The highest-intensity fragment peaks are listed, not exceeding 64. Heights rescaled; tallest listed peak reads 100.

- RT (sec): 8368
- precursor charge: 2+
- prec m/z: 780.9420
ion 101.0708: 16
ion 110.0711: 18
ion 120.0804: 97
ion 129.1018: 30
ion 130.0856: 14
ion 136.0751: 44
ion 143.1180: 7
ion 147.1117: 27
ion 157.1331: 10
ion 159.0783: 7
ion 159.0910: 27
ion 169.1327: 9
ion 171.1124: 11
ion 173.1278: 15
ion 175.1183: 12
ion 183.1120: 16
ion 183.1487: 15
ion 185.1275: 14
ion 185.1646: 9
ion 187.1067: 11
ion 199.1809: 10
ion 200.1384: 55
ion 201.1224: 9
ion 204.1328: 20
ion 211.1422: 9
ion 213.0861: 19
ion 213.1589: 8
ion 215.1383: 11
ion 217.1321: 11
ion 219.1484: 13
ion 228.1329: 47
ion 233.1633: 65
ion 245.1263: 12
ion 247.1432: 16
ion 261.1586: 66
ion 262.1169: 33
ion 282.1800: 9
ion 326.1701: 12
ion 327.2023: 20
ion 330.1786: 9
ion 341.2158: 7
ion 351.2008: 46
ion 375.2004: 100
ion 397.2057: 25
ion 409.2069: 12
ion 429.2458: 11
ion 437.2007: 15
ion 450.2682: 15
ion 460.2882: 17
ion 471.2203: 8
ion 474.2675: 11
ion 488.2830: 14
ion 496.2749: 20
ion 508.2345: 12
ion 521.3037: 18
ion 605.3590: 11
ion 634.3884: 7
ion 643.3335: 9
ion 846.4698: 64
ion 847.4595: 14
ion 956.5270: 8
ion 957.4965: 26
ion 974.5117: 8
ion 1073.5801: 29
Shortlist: {"LFNIVQPDIAVFGK": 0.99}
Modified residues: none | Elemental formula: C75H117N17O19 | Calculated monoisotopic mass: 1559.8712 Da | Precursor mass error: -1.1 ppm | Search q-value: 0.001 | Observed mass: 1559.869 Da
Annotated peaks: imm Q = 101.0708; imm F = 120.0804; y1-H2O+ = 129.1018; y1-NH3+ = 130.0856; internal AV-CO = 143.1180; y1+ = 147.1117; internal IA-CO = 157.1331; internal AV = 171.1124; internal IA = 185.1275; internal IV-CO = 185.1646; y2-NH3+ = 187.1067; internal NI-CO = 200.1384; y2+ = 204.1328; internal PD = 213.0861; internal IV = 213.1589; internal VF-CO = 219.1484; internal NI = 228.1329; a2+ = 233.1633; internal VF = 247.1432; b2+ = 261.1586; internal FN = 262.1169; internal PDI = 326.1701; internal NIV = 327.2023; internal IVQ = 341.2158; y3+ = 351.2008; b3+ = 375.2004; internal PDIA = 397.2057; y4+ = 450.2682; a4+ = 460.2882; internal FNIV = 474.2675; b4+ = 488.2830; internal PDIAV = 496.2749; y5+ = 521.3037; y6+ = 634.3884; y8+ = 846.4698; y9-NH3+ = 957.4965

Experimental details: For digestion, trypsin was used. Tandem mass spectra were obtained on Q Exactive by means of HCD fragmentation.